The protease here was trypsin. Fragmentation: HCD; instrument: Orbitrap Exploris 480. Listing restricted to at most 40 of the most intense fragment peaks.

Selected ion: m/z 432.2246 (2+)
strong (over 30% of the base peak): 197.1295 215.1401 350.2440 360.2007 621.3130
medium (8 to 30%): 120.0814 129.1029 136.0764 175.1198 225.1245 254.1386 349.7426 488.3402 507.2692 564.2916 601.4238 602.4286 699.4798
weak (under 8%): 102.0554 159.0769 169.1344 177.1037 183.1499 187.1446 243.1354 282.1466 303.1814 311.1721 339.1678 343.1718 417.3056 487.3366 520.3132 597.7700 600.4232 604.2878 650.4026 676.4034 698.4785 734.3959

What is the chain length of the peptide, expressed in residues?
The peptide has 8 residues.

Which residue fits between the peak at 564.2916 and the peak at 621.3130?
The spacing of 57.0214 matches glycine (G), whose residue mass is 57.0215.

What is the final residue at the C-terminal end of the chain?
R = arginine.

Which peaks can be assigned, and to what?
102.06 (a1); 120.08 (immonium F); 175.12 (y1); 215.14 (a2); 225.12 (b2-18); 243.14 (b2); 254.14 (y4^2+); 282.15 (b3-18); 303.18 (y2); 339.17 (b4-18); 343.17 (y3-17); 360.20 (y3); 507.27 (y4); 564.29 (y5); 604.29 (y6-17); 621.31 (y6); 734.40 (y7)

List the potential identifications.
ELGGFGQR - 99%

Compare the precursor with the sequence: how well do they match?
The error is +5.7 ppm relative to the theoretical m/z of 432.2221.

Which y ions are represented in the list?
y1, y2, y3, y4, y5, y6 and y7.

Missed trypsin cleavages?
Count: 0.

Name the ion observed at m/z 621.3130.
The peak at m/z 621.3130 is assigned to y6, which represents the last 6 residues (GGFGQR), charge 1+.